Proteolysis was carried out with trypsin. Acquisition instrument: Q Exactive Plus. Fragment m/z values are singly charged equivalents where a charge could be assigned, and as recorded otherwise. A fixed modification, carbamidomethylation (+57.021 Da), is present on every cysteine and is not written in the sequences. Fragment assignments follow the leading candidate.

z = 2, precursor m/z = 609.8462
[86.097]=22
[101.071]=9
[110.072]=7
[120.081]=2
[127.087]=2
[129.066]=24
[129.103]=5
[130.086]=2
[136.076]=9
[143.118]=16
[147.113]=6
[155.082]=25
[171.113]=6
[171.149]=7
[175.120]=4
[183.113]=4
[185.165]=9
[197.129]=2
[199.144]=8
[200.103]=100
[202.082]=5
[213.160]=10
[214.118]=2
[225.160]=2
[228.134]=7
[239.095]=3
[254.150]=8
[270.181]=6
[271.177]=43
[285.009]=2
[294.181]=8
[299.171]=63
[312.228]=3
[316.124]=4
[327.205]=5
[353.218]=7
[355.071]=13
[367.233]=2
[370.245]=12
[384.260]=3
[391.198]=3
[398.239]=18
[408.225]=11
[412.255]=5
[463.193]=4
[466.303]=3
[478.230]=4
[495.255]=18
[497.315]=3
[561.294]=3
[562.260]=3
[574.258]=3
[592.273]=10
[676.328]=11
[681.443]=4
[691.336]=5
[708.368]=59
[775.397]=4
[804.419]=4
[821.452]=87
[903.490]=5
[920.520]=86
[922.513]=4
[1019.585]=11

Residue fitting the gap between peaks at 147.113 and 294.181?
With a residue mass of 147.068, phenylalanine (F) matches the gap of 147.068.

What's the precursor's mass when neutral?
1217.678 Da, found by subtracting 1.00728 from the m/z and multiplying the difference by 2.

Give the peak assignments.
y1 +K	147.113
y2 +F	294.181
y3 +N	408.225
y4 +S	495.255
y6 +VN	708.368
y7 +I	821.452
y8 +V	920.520
y9 +V	1019.585
b2 +GA	129.066
b3 +A	200.103
b4 +V	299.171
b5 +V	398.239
y1-H2O	129.103
y1-NH3	130.086
y3-NH3	391.198
y4-NH3	478.230
y5-NH3	592.273
y6-NH3	691.336
y7-NH3	804.419
y8-NH3	903.490
a2	101.071
a4	271.177
a5	370.245
int AV-CO	143.118
int AV	171.113
int VV-CO	171.149
int VI-CO	185.165
int VV	199.144
int NS	202.082
int VI	213.160
int VN	214.118
int AVV	270.181
int VVI	312.228
int NSN	316.124
int IVN	327.205
int NSNF	463.193
L/I immonium	86.097
F immonium	120.081

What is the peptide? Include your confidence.
GAAVVIVNSNFK (prob. 99%)

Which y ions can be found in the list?
y1, y2, y3, y4, y6, y7, y8 and y9.

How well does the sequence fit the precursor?
The error is +0.8 ppm, given a calculated m/z of 609.8457.

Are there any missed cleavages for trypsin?
None present.